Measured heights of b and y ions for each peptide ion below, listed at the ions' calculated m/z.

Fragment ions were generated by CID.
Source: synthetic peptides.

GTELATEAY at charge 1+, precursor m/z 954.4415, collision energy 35
472.240 8 b5
483.209 3 y4
554.246 3 y5
573.288 9 b6
667.330 6 y6
702.330 45 b7
773.368 100 b8
796.372 2 y7

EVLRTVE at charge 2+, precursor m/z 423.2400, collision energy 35
148.060 100 y1
229.118 9 b2
247.129 9 y2
309.184 3 y5^2
342.202 3 b3
348.177 9 y3
349.713 6 b6^2
358.719 6 y6^2
498.303 3 b4
504.278 19 y4
599.351 12 b5
617.362 28 y5
698.420 31 b6

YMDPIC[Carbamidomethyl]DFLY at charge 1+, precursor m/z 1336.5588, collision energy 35
620.275 2 b5
717.291 5 y5
780.305 6 b6
830.375 1 y6
895.332 8 b7
927.428 21 y7
1042.401 40 b8
1155.485 100 b9

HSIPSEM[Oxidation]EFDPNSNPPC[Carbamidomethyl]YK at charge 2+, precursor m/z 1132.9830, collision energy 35
338.182 3 b3
470.207 1 y3
567.260 4 y4
651.310 3 b6
664.312 41 y5
734.314 1 y12^2
778.355 6 y6
798.345 1 b7
865.387 5 y7
872.353 2 y14^2
915.869 2 y15^2
927.388 3 b8
964.396 21 y16^2
979.430 2 y8
1020.938 8 y17^2
1059.930 12 b18^2
1064.453 2 y18^2
1074.456 7 b9
1076.483 100 y9
1189.483 65 b10
1191.510 13 y10
1338.578 4 y11
1400.579 3 b12
1467.621 2 y12
1487.611 4 b13
1601.654 26 b14
1614.656 3 y13
1698.706 1 b15
1743.699 2 y14
1830.731 2 y15
1927.784 20 y16

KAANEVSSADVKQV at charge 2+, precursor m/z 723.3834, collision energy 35
246.145 9 y2
374.240 13 y3
385.219 2 b4
473.308 25 y4
487.233 2 b10^2
514.262 5 b5
588.335 7 y5
600.815 4 b12^2
613.330 17 b6
659.372 5 y6
664.844 100 b13^2
700.362 13 b7
746.404 5 y7
787.394 5 b8
833.436 16 y8
858.432 12 b9
932.505 9 y9
973.458 77 b10
1061.547 3 y10
1072.527 69 b11
1175.590 3 y11
1200.622 69 b12
1246.627 5 y12
1317.664 8 y13